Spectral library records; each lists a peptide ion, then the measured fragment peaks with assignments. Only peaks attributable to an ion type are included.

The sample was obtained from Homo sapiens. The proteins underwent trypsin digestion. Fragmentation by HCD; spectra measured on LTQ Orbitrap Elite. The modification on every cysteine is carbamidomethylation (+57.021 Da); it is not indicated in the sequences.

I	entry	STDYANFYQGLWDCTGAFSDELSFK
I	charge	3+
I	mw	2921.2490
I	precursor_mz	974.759
mz=120.081 int=440 [imm F]
mz=129.102 int=117 [y(1)-18]
mz=130.086 int=98 [y(1)-17]
mz=133.043 int=178 [imm C(cam)]
mz=136.075 int=497 [imm Y]
mz=147.113 int=217 [y(1)]
mz=159.076 int=89 [int TG]
mz=159.091 int=999 [imm W]
mz=171.076 int=174 [b(2)-18]
mz=186.088 int=114 [int AN]
mz=189.087 int=100 [b(2)]
mz=234.123 int=85 [int NF-28]
mz=251.102 int=145 [int DY-28]
mz=262.118 int=103 [int NF]
mz=279.097 int=96 [int DY]
mz=286.103 int=301 [b(3)-18]
mz=292.130 int=162 [int YQ]
mz=294.181 int=234 [y(2)]
mz=299.171 int=110 [int QGL]
mz=302.114 int=240 [int WD]
mz=304.114 int=380 [b(3)]
mz=332.111 int=86 [int SDE]
mz=333.158 int=83 [int ANF]
mz=349.150 int=225 [int YAN]
mz=381.213 int=518 [y(3)]
mz=439.184 int=162 [a(4)]
mz=467.175 int=140 [b(4)]
mz=494.296 int=255 [y(4)]
mz=496.221 int=117 [int YANF]
mz=510.215 int=81 [a(5)]
mz=520.202 int=120 [b(5)-18]
mz=538.214 int=180 [b(5)]
mz=623.341 int=274 [y(5)]
mz=634.252 int=83 [b(6)-18]
mz=635.229 int=195 [b(6)-17]
mz=652.252 int=145 [b(6)]
mz=738.367 int=242 [y(6)]
mz=781.313 int=96 [b(7)-18]
mz=782.299 int=185 [b(7)-17]
mz=799.325 int=270 [b(7)]
mz=825.398 int=776 [y(7)]
mz=945.369 int=83 [b(8)-17]
mz=962.390 int=83 [b(8)]
mz=972.466 int=876 [y(8)]
mz=1043.503 int=284 [y(9)]
mz=1100.525 int=894 [y(10)]
mz=1147.462 int=112 [b(10)]
mz=1201.573 int=473 [y(11)]
mz=1361.603 int=309 [y(12)]
mz=1476.628 int=355 [y(13)]
mz=1662.716 int=161 [y(14)]
ID confidence: confident

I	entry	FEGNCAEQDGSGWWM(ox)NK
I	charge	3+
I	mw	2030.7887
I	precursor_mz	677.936
mz=120.080 int=985 [imm F]
mz=129.102 int=393 [y(1)-18]
mz=130.086 int=157 [y(1)-17]
mz=133.043 int=178 [imm C(cam)]
mz=147.112 int=308 [y(1)]
mz=159.091 int=999 [imm W]
mz=202.082 int=830 [int GSG]
mz=249.122 int=388 [a(2)]
mz=261.156 int=354 [y(2)]
mz=277.117 int=302 [b(2)]
mz=332.101 int=147 [int GNC]
mz=408.190 int=452 [y(3)]
mz=448.178 int=148 [b(4)]
mz=530.271 int=345 [y(4)-64]
mz=594.271 int=916 [y(4)]
mz=608.211 int=195 [b(5)]
mz=773.367 int=151 [y(6)-64]
mz=780.343 int=222 [y(5)]
mz=837.369 int=373 [y(6)]
mz=917.420 int=130 [y(8)-64]
mz=924.402 int=155 [y(7)]
mz=981.426 int=229 [y(8)]
mz=1096.442 int=196 [y(9)]
ID confidence: confident

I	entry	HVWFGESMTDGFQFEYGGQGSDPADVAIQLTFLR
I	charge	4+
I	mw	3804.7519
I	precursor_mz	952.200
mz=120.080 int=999 [imm F]
mz=136.076 int=258 [imm Y]
mz=143.118 int=197 [int VA-28]
mz=158.092 int=100 [y(1)-17]
mz=159.092 int=118 [imm W]
mz=171.113 int=105 [int VA]
mz=175.118 int=131 [y(1)]
mz=209.139 int=102 [a(2)]
mz=231.113 int=198 [int TF-18]
mz=237.134 int=229 [b(2)]
mz=242.150 int=109 [int IQ]
mz=243.107 int=114 [int GGQ]
mz=249.122 int=215 [int TF]
mz=276.133 int=118 [int FQ]
mz=284.124 int=380 [int DPA]
mz=380.230 int=95 [y(6)-18^2+]
mz=406.175 int=167 [int YGGQ]
mz=423.207 int=155 [b(3)]
mz=435.270 int=263 [y(3)]
mz=454.233 int=129 [int PADVA]
mz=536.318 int=534 [y(4)]
mz=624.259 int=115 [b(11)^2+]
mz=649.403 int=555 [y(5)]
mz=672.383 int=109 [y(12)^2+]
mz=672.888 int=123 [y(12)^2+ isotope]
mz=756.341 int=248 [b(6)]
mz=777.461 int=785 [y(6)]
mz=843.378 int=125 [b(7)]
mz=890.546 int=600 [y(7)]
mz=961.580 int=753 [y(8)]
mz=974.421 int=193 [b(8)]
mz=1060.649 int=244 [y(9)]
mz=1175.677 int=269 [y(10)]
mz=1190.504 int=129 [b(10)]
mz=1247.513 int=324 [b(11)]
mz=1343.762 int=448 [y(12)]
mz=1394.590 int=269 [b(12)]
mz=1522.647 int=208 [b(13)]
mz=1602.854 int=131 [y(15)]
ID confidence: confident

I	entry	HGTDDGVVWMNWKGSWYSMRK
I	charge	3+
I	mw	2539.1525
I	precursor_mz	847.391
mz=129.102 int=293 [y(1)-18]
mz=159.091 int=788 [imm W]
mz=167.093 int=66 [a(2)]
mz=195.088 int=424 [b(2)]
mz=246.091 int=43 [int MN]
mz=273.135 int=62 [int NW-28]
mz=286.154 int=40 [int VW]
mz=296.135 int=53 [b(3)]
mz=301.132 int=46 [int NW]
mz=315.181 int=64 [int WK]
mz=411.161 int=73 [b(4)]
mz=432.170 int=52 [int WMN]
mz=484.216 int=58 [b(9)^2+]
mz=507.744 int=43 [y(8)^2+]
mz=521.288 int=96 [y(4)]
mz=526.188 int=106 [b(5)]
mz=565.198 int=44 [b(6)-18]
mz=571.792 int=120 [y(9)^2+]
mz=583.209 int=72 [b(6)]
mz=654.283 int=75 [a(7)]
mz=664.271 int=63 [b(7)-18]
mz=664.834 int=43 [y(10)^2+]
mz=665.340 int=44 [y(10)^2+ isotope]
mz=682.278 int=350 [b(7)]
mz=684.355 int=114 [y(5)]
mz=721.855 int=65 [y(11)^2+]
mz=753.354 int=59 [a(8)]
mz=763.339 int=70 [b(8)-18]
mz=781.347 int=641 [b(8)]
mz=787.370 int=84 [y(12)^2+]
mz=841.392 int=173 [p-18^3+]
mz=870.432 int=101 [y(6)]
mz=880.418 int=100 [y(13)^2+]
mz=880.917 int=122 [y(13)^2+ isotope]
mz=929.951 int=76 [y(14)^2+]
mz=939.431 int=60 [a(9)]
mz=957.463 int=146 [y(7)]
mz=967.425 int=274 [b(9)]
mz=997.464 int=75 [y(8)-17]
mz=1007.996 int=95 [y(16)^2+]
mz=1014.482 int=999 [y(8)]
mz=1098.466 int=138 [b(10)]
mz=1142.577 int=363 [y(9)]
mz=1173.543 int=87 [y(19)^2+]
mz=1194.511 int=52 [b(11)-18]
mz=1202.056 int=162 [y(20)^2+]
mz=1212.511 int=198 [b(11)]
mz=1328.655 int=130 [y(10)]
mz=1370.597 int=45 [a(12)]
mz=1398.597 int=75 [b(12)]
mz=1425.665 int=44 [y(11)-17]
mz=1442.698 int=190 [y(11)]
mz=1573.740 int=106 [y(12)]
mz=1759.822 int=75 [y(13)]
ID confidence: confident

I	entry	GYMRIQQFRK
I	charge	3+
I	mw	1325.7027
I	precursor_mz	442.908
mz=120.081 int=420 [imm F]
mz=129.102 int=147 [y(1)-18]
mz=130.086 int=46 [y(1)-17]
mz=136.075 int=697 [imm Y]
mz=147.112 int=120 [y(1)]
mz=193.097 int=819 [a(2)]
mz=221.092 int=46 [b(2)]
mz=423.903 int=35 [y(9)^3+]
mz=450.287 int=35 [y(3)]
mz=479.780 int=40 [y(7)-17^2+]
mz=488.298 int=164 [y(7)^2+]
mz=508.234 int=61 [b(4)]
mz=545.303 int=314 [y(8)-17^2+]
mz=553.815 int=999 [y(8)^2+]
mz=578.338 int=90 [y(4)]
mz=635.343 int=37 [y(9)^2+]
mz=689.373 int=30 [y(5)-17]
mz=706.399 int=48 [y(5)]
mz=749.373 int=29 [b(6)]
mz=819.479 int=39 [y(6)]
ID confidence: confident